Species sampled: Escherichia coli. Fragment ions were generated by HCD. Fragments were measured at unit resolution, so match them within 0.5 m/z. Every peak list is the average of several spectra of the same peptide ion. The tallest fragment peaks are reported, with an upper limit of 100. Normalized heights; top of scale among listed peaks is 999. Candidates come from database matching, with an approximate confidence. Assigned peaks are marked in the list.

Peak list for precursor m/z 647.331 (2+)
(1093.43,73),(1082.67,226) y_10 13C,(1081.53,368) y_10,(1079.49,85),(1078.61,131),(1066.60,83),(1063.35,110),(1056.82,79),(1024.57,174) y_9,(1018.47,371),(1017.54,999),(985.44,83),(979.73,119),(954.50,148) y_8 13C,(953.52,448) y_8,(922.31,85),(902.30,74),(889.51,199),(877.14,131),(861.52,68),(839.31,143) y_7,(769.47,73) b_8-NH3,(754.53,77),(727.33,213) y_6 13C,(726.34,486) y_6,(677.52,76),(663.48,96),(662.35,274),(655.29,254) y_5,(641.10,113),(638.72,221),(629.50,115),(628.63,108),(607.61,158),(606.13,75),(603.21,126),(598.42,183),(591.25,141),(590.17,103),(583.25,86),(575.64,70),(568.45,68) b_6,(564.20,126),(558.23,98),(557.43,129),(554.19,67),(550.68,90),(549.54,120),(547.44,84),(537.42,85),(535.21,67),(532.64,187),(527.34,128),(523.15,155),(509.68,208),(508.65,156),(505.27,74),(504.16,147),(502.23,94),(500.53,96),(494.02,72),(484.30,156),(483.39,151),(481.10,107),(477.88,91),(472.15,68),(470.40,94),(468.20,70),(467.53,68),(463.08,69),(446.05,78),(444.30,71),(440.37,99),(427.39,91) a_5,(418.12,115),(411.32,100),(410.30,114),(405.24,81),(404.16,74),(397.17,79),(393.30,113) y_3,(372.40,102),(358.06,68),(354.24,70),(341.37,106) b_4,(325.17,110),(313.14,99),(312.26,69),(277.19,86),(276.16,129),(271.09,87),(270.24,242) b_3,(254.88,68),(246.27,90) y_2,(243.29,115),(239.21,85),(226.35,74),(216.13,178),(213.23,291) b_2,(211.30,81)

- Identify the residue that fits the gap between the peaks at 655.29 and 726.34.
  A gap of 71.05 fits alanine (A), residue mass 71.04.

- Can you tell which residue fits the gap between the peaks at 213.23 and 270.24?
  Difference 57.01, in line with glycine (G) (residue mass 57.02).

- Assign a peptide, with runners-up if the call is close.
  LVGANIAM(ox)DM(ox)VK
Est. probability: 99%

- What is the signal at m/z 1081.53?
  The ion at m/z 1081.53 is y_10, corresponding to the last 10 residues (GANIAMDMVK), charge 1+.

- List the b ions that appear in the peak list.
  b2, b3, b4 and b6.

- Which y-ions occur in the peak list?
  y2, y3, y5, y6, y7, y8, y9 and y10.